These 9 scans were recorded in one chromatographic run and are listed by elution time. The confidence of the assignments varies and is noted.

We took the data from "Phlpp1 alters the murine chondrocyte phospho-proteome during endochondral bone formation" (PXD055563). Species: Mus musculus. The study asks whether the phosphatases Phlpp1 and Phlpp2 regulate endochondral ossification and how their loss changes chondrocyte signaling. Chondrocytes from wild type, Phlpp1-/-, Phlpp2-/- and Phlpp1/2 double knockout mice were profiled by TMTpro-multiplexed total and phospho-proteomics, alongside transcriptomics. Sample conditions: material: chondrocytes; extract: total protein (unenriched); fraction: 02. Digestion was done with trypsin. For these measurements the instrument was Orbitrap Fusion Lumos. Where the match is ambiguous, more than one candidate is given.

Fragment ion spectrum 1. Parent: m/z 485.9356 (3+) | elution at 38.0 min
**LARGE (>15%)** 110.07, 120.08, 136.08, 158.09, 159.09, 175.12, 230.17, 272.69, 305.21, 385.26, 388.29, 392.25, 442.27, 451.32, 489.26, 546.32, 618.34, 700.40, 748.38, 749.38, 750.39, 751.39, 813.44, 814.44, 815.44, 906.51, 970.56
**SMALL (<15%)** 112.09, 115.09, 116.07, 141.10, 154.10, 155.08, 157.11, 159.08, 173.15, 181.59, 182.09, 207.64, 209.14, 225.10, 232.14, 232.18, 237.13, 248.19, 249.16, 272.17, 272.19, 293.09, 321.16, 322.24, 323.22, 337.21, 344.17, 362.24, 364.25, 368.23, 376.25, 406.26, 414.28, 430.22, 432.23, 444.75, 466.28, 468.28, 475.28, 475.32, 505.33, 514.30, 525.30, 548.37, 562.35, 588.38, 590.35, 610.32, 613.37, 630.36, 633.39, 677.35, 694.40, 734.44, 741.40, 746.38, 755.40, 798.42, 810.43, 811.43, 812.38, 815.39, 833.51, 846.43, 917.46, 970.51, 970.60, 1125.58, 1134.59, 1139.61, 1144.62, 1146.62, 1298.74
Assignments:
ion	m/z
y1 +R	175.12
y3 +PI	385.26
y4 +E	514.30
y5 +V	613.37
y6 +S	700.40
b1 +(tmtpro)-S	392.25
b3 +PE	618.34
b4 +H	755.40
y1-H2O	157.11
y1-NH3	158.09
y3-NH3	368.23
a1	364.25
a3	590.35
imm H	110.07
imm R-NH3	112.09
tag ion	305.21
Best match: (tmtpro)-SPEHSVEPIR at M+1 (confidence 0.99)
Theoretical neutral mass: 1453.7850 Da | Explained intensity: 26% | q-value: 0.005 | Observed mass: 1454.785 Da (M+1 peak) | Stretches of unproven order: P2-E3, P8-I9

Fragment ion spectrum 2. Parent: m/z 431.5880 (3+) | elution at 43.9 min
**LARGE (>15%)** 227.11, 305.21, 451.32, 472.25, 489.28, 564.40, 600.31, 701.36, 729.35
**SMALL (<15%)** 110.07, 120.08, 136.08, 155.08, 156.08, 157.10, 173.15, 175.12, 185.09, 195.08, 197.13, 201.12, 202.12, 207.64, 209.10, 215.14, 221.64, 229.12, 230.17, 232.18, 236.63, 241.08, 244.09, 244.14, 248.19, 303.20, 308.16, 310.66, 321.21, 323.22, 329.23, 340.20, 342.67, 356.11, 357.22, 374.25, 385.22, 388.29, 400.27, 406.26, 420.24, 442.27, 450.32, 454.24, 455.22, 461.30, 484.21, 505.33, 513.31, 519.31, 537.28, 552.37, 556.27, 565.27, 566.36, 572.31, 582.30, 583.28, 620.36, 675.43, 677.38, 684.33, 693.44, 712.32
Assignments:
ion	m/z
y1 +K(tmtpro)	451.32
y2 +L	564.40
y3 +E	693.44
b2 +SR	244.14
b3 +L	357.22
b4 +D	472.25
b4++	236.63
b5 +Q	600.31
b6 +E	729.35
y3-H2O	675.43
b2-NH3	227.11
b3-NH3	340.20
b4-H2O	454.24
b4-NH3	455.22
b5-H2O	582.30
b5-NH3	583.28
b6-NH3	712.32
a3	329.23
a5	572.31
a6	701.36
int LD-CO	201.12
int LD	229.12
int DQ	244.09
int RLD	385.22
tag ion	305.21
Best match: SRLDQELK(tmtpro) (confidence 0.99)
Theoretical neutral mass: 1291.7421 Da | Explained intensity: 74% | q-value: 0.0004 | Organism: Mus musculus | Observed mass: 1291.742 Da | Stretches of unproven order: S1-R2

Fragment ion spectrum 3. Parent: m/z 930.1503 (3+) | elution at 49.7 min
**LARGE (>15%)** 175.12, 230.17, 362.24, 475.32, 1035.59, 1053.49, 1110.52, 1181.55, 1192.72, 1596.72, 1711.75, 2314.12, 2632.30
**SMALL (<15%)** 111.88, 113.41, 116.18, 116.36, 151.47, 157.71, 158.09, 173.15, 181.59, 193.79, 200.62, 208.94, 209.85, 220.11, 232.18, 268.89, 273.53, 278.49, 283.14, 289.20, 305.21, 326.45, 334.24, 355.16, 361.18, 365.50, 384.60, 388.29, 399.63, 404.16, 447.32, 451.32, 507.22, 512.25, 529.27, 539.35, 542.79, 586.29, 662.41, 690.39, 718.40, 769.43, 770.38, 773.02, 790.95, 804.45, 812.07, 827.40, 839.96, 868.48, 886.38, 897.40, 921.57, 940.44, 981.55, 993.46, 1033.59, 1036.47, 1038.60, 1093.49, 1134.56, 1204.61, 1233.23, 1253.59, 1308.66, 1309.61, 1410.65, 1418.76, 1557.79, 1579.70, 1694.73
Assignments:
ion	m/z
y1 +R	175.12
y3 +GE	361.18
y5 +PA	529.27
y6 +G	586.29
y8 +PS	770.38
y9 +G	827.40
y10 +P(ox)	940.44
y11 +P(ox)	1053.49
y12 +G	1110.52
y13 +A	1181.55
y15 +GA	1309.61
y16 +T	1410.65
y18 +GE	1596.72
y19 +D	1711.75
y22 +P(ox)GK(tmtpro)	2314.12
b1 +(tmtpro)-G	362.24
b2 +L	475.32
b5++ +P(ox)GK(tmtpro)	539.35
b6 +D	1192.72
b11++	804.45
b12++ +A	839.96
b13++ +G	868.48
y1-NH3	158.09
y5-NH3	512.25
y11-NH3	1036.47
y12-NH3	1093.49
y18-NH3	1579.70
y19-NH3	1694.73
a1	334.24
a2	447.32
int GPAG	283.14
int AGP(ox)P(ox)	355.16
int P(ox)GK(tmtpro)D	718.40
tag ion	305.21
Best match: (tmtpro)-GLP(ox)GK(tmtpro)DGETGAAGP(ox)P(ox)GPSGPAGER (confidence 0.75); anything else (confidence 0.25)
Observed mass: 2787.429 Da

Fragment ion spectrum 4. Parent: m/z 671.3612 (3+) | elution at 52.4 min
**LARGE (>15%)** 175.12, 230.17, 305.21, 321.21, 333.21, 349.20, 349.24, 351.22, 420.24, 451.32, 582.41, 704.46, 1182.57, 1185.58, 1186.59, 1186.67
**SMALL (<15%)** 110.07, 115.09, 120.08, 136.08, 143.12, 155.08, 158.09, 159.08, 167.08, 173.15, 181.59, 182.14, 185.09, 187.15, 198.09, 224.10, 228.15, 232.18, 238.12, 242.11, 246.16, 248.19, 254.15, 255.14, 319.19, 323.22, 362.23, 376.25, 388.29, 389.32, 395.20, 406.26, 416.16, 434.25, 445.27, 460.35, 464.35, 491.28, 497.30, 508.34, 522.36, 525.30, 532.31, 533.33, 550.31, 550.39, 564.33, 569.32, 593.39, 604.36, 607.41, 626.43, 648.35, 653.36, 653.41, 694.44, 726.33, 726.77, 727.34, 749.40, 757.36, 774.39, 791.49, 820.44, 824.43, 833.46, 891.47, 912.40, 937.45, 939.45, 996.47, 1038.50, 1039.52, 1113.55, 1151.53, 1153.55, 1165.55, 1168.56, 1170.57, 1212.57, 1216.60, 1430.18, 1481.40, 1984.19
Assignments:
ion	m/z
y1 +K(tmtpro)	451.32
y2 +V	550.39
y3 +G	607.41
y4 +P	704.46
y5 +S	791.49
b1 +(tmtpro)-G	362.23
b2 +Y	525.30
b3 +Q	653.36
b5 +GN	824.43
b6 +N(deam)	939.45
b7 +G	996.47
a2	497.30
imm Y	136.08
tag ion	305.21
Best match: (tmtpro)-GYQGNN(deam)GAPGSPGVK(tmtpro) (confidence 0.90)
Theoretical neutral mass: 2011.0620 Da | Explained intensity: 16% | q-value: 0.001 | Organism: Mus musculus | Observed mass: 2011.062 Da | Stretches of unproven order: G4-N5, A8-G10

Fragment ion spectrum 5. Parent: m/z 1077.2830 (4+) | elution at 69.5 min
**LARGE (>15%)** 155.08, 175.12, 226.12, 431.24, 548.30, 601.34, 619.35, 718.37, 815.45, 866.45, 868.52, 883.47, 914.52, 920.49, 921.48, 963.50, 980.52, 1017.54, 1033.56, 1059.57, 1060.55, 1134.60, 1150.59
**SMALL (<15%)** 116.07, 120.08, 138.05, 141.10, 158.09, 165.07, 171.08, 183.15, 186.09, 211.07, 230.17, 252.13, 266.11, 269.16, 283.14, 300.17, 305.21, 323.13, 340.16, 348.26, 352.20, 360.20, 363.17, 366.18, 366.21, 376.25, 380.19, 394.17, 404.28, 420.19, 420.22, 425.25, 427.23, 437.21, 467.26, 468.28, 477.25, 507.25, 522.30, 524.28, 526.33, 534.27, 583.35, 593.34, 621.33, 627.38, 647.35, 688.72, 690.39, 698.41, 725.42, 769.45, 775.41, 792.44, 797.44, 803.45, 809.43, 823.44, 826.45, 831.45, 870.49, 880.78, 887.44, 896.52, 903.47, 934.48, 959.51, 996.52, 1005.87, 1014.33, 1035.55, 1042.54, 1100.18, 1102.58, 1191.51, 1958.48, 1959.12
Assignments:
ion	m/z
y1 +R	175.12
y3 +GQ	360.20
y4 +A	431.24
y6 +GL	601.34
y8 +PQ	826.45
y9 +G	883.47
y10 +P	980.52
y12 +GP	1134.60
b1 +(tmtpro)-A	376.25
b3 +GD	548.30
b5 +P(ox)G	718.37
b6 +L	831.45
b7 +Q	959.51
y1-NH3	158.09
y8-NH3	809.43
y9-NH3	866.45
y10-NH3	963.50
y11-NH3	1060.55
b17-NH3++	1042.54
a1	348.26
a6	803.45
int GPA	226.12
int GPP	252.13
int QGP	283.14
int GPQG	340.16
int PGPQ	380.19
int PGPQG	437.21
int PQGLA	467.26
int PPGPQ	477.25
int PQGLAG	524.28
int PPGPQG	534.27
tag ion	305.21
Best match: (tmtpro)-AGDP(ox)GLQGPAGAP(ox)GEK(tmtpro)GEP(ox)GDDGP(ox)SGLDGPPGPQGLAGQR (confidence 0.25); (tmtpro)-AGDP(ox)GLQGPAGAP(ox)GEK(tmtpro)GEP(ox)GDDGPSGLDGP(ox)PGPQGLAGQR (confidence 0.05); (tmtpro)-AGDP(ox)GLQGP(ox)AGAP(ox)GEK(tmtpro)GEP(ox)GDDGPSGLDGPPGPQGLAGQR (confidence 0.05); anything else (confidence 0.65)
Observed mass: 4305.103 Da

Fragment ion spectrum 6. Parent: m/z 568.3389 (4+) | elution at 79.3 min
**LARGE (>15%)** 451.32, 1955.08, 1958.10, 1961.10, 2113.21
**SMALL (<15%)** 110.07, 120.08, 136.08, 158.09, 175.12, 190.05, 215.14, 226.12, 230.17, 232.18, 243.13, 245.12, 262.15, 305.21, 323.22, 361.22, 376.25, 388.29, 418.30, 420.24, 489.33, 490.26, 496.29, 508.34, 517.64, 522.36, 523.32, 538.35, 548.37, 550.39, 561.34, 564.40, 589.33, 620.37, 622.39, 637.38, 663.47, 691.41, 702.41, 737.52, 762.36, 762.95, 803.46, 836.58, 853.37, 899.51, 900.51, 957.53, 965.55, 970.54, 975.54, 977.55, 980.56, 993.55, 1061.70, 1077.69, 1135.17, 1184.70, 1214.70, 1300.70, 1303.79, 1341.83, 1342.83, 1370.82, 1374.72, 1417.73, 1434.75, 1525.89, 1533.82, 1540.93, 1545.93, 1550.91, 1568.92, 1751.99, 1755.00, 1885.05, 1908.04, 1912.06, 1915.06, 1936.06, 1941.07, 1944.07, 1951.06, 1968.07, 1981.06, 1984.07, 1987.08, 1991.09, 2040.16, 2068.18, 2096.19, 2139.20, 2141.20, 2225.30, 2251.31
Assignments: no ion series assigned
Best match: no peptide assigned
Observed mass: 2269.326 Da

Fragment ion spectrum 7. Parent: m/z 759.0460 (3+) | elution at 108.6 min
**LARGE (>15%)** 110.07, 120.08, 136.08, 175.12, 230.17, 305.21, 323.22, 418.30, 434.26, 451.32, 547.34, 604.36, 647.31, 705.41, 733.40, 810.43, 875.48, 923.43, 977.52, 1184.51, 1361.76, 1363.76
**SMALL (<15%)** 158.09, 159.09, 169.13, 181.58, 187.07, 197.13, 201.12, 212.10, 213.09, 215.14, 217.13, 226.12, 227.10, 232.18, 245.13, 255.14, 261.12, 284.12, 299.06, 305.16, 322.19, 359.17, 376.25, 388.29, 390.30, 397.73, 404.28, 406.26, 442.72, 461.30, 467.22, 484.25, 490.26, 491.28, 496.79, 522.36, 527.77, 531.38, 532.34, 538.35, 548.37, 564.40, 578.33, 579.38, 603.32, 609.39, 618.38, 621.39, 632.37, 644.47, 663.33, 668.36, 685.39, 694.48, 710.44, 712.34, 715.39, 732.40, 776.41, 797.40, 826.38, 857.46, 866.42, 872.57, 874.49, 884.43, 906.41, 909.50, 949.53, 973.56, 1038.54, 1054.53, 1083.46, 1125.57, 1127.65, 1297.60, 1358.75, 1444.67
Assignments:
ion	m/z
y1 +R	175.12
y2 +F	322.19
y3++ +E	226.12
y5 +FN	712.34
y6 +N	826.38
y7 +P	923.43
y8 +C(cam)	1083.46
y9 +T	1184.51
y10 +L	1297.60
y11 +F	1444.67
b1 +(tmtpro)-E	434.26
b2 +L	547.34
b3 +G	604.36
b4 +E	733.40
b6 +PF	977.52
y1-NH3	158.09
y2-NH3	305.16
y7-NH3	906.41
b4-H2O	715.39
a1	406.26
a4	705.41
a6	949.53
int GEP	284.12
int PNF	359.17
imm F	120.08
tag ion	305.21
Best match: (tmtpro)-ELGEPFLTC(cam)PNFNEFR at M+1 (confidence 0.99)
Theoretical neutral mass: 2273.1111 Da | Explained intensity: 41% | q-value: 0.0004 | Organism: Mus musculus | Observed mass: 2274.116 Da (M+1 peak) | Stretches of unproven order: F12-N13

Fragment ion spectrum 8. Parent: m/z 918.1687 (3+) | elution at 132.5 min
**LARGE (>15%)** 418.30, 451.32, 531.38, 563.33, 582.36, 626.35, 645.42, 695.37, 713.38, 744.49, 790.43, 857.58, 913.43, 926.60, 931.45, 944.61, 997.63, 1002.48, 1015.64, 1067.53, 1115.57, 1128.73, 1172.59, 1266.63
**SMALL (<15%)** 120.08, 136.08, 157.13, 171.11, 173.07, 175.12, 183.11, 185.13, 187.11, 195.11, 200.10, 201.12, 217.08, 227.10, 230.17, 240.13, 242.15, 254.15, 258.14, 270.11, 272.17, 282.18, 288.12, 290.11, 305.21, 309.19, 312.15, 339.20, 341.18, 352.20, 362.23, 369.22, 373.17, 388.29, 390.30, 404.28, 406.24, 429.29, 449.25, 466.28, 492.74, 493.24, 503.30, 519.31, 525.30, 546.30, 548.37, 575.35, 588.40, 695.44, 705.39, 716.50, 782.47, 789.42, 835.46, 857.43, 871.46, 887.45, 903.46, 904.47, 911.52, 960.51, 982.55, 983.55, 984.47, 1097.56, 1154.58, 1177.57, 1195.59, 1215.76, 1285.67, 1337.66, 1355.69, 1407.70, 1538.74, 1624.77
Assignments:
ion	m/z
y1 +R	175.12
y2 +P	272.17
y3 +P	369.22
y4 +P	466.28
y5 +P	563.33
y7 +PE	789.42
b1 +(tmtpro)-I	418.30
b2 +L	531.38
b3 +G	588.40
b4 +G	645.42
b5 +V	744.49
b6 +I	857.58
b7 +S	944.61
b8 +A	1015.64
b9 +I	1128.73
b10 +S	1215.76
y3-NH3	352.20
y4-NH3	449.25
y5-NH3	546.30
y10-H2O	1177.57
b7-H2O	926.60
b8-H2O	997.63
a1	390.30
a5	716.50
int AI-CO	157.13
int LG	171.11
int IS-H2O	183.11
int AI	185.13
int PP	195.11
int AQ	200.10
int IS	201.12
int SE	217.08
int PE	227.10
int SEA-H2O	270.11
int SEA	288.12
imm Y	136.08
tag ion	305.21
Best match: (tmtpro)-ILGGVISAISEAAAQYN(deam)PEPPPPR (confidence 0.45); (tmtpro)-ILGGVISAISEAAAQ(deam)YNPEPPPPR (confidence 0.15); anything else (confidence 0.40)
Observed mass: 2751.484 Da

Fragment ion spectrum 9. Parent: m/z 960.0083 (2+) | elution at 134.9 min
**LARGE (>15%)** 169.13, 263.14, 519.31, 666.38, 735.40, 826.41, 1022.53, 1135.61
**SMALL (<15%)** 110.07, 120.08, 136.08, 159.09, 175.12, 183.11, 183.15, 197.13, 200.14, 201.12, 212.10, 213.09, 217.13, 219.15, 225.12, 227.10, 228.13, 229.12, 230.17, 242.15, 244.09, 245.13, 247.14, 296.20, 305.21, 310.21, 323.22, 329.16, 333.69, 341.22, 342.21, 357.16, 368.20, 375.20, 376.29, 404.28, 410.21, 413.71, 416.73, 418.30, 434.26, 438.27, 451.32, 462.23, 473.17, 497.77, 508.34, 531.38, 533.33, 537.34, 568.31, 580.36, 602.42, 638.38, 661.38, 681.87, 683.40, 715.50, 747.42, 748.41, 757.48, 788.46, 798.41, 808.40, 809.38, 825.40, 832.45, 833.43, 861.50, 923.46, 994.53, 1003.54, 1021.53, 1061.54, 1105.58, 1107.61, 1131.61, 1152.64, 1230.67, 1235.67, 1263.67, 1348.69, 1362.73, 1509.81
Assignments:
ion	m/z
y2 +PF	263.14
y3 +F	410.21
b1 +(tmtpro)-V	404.28
b2 +D	519.31
b3 +F	666.38
b4 +C(cam)	826.41
b5 +P	923.46
b6 +V	1022.53
b7 +L	1135.61
b8 +Q	1263.67
b9 +V	1362.73
b10 +F	1509.81
y2-H2O	245.13
b4-H2O	808.40
a1	376.29
a3	638.38
a4	798.41
a6	994.53
a7	1107.61
a8	1235.67
int PV-CO	169.13
int PV	197.13
int QV-CO	200.14
int VF-CO	219.15
int QV	228.13
int LQ	242.15
int VF	247.14
int PVL	310.21
int VLQ	341.22
int C(cam)PV	357.16
int QVF	375.20
int PVLQ	438.27
int PVLQV	537.34
imm F	120.08
tag ion	305.21
Best match: (tmtpro)-VDFC(cam)PVLQVFFPF (confidence 0.99)
Theoretical neutral mass: 1918.0024 Da | Explained intensity: 69% | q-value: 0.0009 | Organism: Mus musculus | Observed mass: 1918.002 Da | Stretches of unproven order: P12-F13